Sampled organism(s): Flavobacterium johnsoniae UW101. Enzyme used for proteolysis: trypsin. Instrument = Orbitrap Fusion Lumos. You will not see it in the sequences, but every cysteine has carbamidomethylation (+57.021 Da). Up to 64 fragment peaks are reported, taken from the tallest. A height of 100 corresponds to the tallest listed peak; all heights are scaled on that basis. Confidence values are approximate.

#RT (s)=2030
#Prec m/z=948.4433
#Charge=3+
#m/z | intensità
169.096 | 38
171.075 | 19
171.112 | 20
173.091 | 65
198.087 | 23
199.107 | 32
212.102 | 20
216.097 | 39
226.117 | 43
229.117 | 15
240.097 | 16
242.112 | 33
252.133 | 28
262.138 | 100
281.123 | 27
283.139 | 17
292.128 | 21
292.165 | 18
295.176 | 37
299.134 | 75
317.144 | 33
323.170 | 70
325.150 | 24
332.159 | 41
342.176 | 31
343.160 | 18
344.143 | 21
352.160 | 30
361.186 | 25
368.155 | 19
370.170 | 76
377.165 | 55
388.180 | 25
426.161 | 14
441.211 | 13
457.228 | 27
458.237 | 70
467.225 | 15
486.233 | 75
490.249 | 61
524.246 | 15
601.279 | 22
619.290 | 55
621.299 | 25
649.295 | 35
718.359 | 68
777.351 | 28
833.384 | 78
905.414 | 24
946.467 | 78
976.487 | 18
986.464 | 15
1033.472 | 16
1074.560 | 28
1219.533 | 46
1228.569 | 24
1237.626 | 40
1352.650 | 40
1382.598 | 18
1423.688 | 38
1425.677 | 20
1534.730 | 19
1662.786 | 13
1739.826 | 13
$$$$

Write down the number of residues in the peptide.
It contains 26 residues.

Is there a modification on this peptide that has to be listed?
The answer is no.

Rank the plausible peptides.
1. TASGAPGPAYYQQQADYKIDVELDDK | 0.99

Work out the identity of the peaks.
169.096 [internal-AP] | 173.091 [b2] | 198.087 [internal-ASG-H2O] | 216.097 [internal-ASG] | 226.117 [internal-GAP] | 229.117 [internal-ID] | 242.112 [b3-H2O] | 252.133 [internal-PGP] | 262.138 [y2] | 283.139 [internal-GAPG] | 292.128 [internal-YQ] | 292.165 [internal-YK] | 299.134 [b4-H2O] | 317.144 [b4] | 323.170 [internal-APGP] | 332.159 [internal-PAY] | 344.143 [internal-DVE] | 370.170 [b5-H2O] | 377.165 [y3] | 388.180 [b5] | 457.228 [internal-IDVE] | 467.225 [b6-H2O] | 486.233 [internal-PGPAY] | 490.249 [y4] | 524.246 [b7-H2O] | 601.279 [y5-H2O] | 619.290 [y5] | 621.299 [b8-H2O] | 649.295 [internal-PGPAYY] | 718.359 [y6] | 833.384 [y7] | 946.467 [y8] | 1074.560 [y9] | 1228.569 [y21++] | 1237.626 [y10] | 1352.650 [y11] | 1423.688 [y12] | 1534.730 [y13-NH3] | 1662.786 [y14-NH3]

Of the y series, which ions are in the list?
y2, y3, y4, y5, y6, y7, y8, y9, y10, y11, y12 and y21.

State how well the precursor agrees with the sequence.
Against the calculated m/z of 948.4505, the error is -7.6 ppm.